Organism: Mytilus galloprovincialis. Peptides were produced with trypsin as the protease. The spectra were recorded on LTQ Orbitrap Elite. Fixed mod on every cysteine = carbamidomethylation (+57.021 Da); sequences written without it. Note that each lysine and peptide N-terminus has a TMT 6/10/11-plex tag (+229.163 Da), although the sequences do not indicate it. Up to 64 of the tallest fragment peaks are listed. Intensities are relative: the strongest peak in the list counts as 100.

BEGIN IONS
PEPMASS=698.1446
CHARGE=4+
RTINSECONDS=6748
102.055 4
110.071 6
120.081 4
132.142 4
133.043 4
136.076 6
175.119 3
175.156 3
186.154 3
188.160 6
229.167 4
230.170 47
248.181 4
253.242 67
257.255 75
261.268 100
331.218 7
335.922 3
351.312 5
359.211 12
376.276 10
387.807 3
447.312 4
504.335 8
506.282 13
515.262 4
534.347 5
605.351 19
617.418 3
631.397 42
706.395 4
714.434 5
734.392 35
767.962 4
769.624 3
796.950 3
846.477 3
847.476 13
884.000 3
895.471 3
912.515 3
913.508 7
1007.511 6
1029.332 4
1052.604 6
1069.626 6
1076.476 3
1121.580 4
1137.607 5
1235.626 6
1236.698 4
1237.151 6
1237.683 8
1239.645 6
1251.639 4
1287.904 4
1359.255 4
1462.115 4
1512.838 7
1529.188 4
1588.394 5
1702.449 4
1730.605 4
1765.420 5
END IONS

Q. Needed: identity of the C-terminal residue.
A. Lysine [K].

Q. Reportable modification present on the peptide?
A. No modifications to list.

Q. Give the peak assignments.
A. y1 = 376.276 | y2 = 447.312 | y3 = 534.347 | y4 = 631.397 | y8 = 1069.626 | b1 = 359.211 | b2 = 506.282 | b3 = 605.351 | b4 = 734.392 | b5 = 847.476 | b6 = 1007.511 | y8-NH3 = 1052.604 | a1 = 331.218 | a4 = 706.395 | int(LNKE) = 714.434 | E immonium = 102.055 | F immonium = 120.081 | C(cam) immonium = 133.043 | intact tag = 230.170

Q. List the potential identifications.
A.
  EFVELCLNKEPANRPSAK | 0.99

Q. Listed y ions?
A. y1, y2, y3, y4 and y8.

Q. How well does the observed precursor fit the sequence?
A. The error is -0.8 ppm, given a calculated m/z of 698.1451.